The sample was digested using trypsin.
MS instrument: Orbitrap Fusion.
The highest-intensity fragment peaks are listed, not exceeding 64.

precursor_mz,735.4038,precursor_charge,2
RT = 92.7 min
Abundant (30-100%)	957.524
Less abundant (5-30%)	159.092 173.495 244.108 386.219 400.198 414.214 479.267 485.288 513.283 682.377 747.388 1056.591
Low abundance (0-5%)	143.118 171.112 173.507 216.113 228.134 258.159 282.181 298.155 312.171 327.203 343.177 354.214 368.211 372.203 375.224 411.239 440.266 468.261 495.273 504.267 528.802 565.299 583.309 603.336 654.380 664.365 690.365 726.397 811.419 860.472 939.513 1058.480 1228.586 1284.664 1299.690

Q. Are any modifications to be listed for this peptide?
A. No modification to report.

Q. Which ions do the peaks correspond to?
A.
375.224	y3 +VEK
504.267	y4 +E
603.336	y5 +V
690.365	y6 +S
747.388	y7 +G
860.472	y8 +L
957.524	y9 +P
479.267	y9^2+
1056.591	y10 +V
528.802	y10^2+
1299.690	y12 +GW
171.112	b2 +GI
228.134	b3 +G
414.214	b4 +W
513.283	b5 +V
939.513	y9-H2O
495.273	b5-H2O
143.118	a2
386.219	a4
485.288	a5
726.397	parent-H2O^2+
216.113	internal GW-CO
244.108	internal GW
343.177	internal GWV
583.309	internal PLGSVE
159.092	immonium W

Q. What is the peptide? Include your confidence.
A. GIGWVPLGSVEVEK
ID confidence: good, 95%
Other possibilities: nothing close

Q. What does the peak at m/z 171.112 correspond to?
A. The signal at m/z 171.112 is annotated b2: the first 2 residues (GI), charge 1+.